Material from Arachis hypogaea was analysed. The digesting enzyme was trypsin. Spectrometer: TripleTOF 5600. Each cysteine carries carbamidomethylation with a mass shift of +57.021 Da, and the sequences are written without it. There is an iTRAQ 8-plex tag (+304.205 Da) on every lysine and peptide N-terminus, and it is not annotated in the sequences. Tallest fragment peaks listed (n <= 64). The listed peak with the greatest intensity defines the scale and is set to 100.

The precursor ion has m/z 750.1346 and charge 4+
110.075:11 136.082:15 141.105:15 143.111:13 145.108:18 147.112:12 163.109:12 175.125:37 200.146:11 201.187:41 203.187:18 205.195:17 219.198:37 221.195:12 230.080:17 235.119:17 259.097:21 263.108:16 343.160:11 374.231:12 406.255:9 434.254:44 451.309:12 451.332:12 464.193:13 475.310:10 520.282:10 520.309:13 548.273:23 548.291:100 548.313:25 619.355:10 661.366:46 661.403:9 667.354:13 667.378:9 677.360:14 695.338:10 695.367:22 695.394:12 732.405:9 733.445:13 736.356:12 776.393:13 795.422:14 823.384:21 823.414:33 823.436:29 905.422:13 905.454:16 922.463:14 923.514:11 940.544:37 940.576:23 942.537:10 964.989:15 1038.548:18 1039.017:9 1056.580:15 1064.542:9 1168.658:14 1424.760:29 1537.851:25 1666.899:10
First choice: ENFQVFDFELSKEDMELIR - 99%
PTMs: only the fixed ones
Calculated mass: 2996.5415 Da
Error: -10.7 ppm
Backbone bonds with an ion: 12 of 18
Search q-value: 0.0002
Protein: NADP-dependent oxidoreductase domain-containing protein (Ahy_A03g016357, A0A445E313)
Species: Arachis hypogaea
Neutral mass: 2996.509 Da
Fragment annotation: 406.26 a1, 434.25 b1, 520.31 a2, 548.29 b2, 661.37 y5, 667.38 a3, 677.36 b3-H2O, 695.37 b3, 776.39 y6, 795.42 a4, 823.41 b4, 905.45 y7, 964.99 y13++, 1038.55 y14++, 1424.76 y9, 1537.85 y10, 1666.90 y11